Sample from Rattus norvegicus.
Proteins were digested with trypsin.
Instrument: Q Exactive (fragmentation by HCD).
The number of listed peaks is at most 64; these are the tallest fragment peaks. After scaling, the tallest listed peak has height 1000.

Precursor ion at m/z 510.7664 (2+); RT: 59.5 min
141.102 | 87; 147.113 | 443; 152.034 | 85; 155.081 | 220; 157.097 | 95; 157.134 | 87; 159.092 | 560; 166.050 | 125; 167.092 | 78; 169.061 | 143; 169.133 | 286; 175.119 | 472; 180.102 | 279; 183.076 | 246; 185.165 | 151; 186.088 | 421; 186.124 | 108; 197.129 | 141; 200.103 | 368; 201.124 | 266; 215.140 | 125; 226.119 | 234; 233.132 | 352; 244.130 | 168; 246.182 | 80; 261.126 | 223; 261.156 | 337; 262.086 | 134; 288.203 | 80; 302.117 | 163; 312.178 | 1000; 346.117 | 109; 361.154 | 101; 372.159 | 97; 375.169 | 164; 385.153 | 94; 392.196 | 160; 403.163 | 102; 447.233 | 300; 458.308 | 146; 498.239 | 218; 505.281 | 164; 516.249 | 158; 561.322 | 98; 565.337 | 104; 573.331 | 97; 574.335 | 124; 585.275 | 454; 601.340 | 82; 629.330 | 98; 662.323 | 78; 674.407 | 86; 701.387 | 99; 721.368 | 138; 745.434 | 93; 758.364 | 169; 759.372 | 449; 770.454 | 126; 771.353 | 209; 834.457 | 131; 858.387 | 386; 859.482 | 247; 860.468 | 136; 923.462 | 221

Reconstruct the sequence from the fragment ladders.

Precursor m/z 510.7664 at 2+ works out to 1019.518 Da neutral mass.

The y series goes from the C-terminus, and its starting value is water plus a proton (19.018):
y1 147.113: +128.095 = K
y2 261.156: +114.043 = N
y3 392.196: +131.040 = M
y4 505.281: +113.085 = L/I
y(n) 923.462: +418.181 = a gap, not read here
Last y -> MH+ (whole peptide): 97.06 = P

b series, N-terminal residue first, counted from a proton (1.007):
b2 155.081: +154.074 = tentatively G + P, order unknown
b3 302.117: +147.036 = M(+15.99)
b4 403.163: +101.046 = T
b5 516.249: +113.086 = L/I
b6 629.330: +113.081 = L/I
From the last b ion to the whole peptide (MH+, less water): 373.18 = a gap, not read here

Across the two ladders, b 155.081 to the complement of y 923.462: 57.01 = G

PGM(+15.99)TLLMNK, calculated mass 1019.514 Da, is the peptide that was matched. Note that the steps do not separate L from I.

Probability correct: 0.99
Peak identities:
  147.113 y1 +K
  261.156 y2 +N
  392.196 y3 +M
  505.281 y4 +L
  923.462 y8
  155.081 b2 +PG
  302.117 b3 +M(+15.99)
  403.163 b4 +T
  516.249 b5 +L
  629.330 b6 +L
  244.130 y2-NH3
  375.169 y3-NH3
  601.340 y5-NH3
  385.153 b4-H2O
  498.239 b5-H2O
  565.337 b6-CH4SO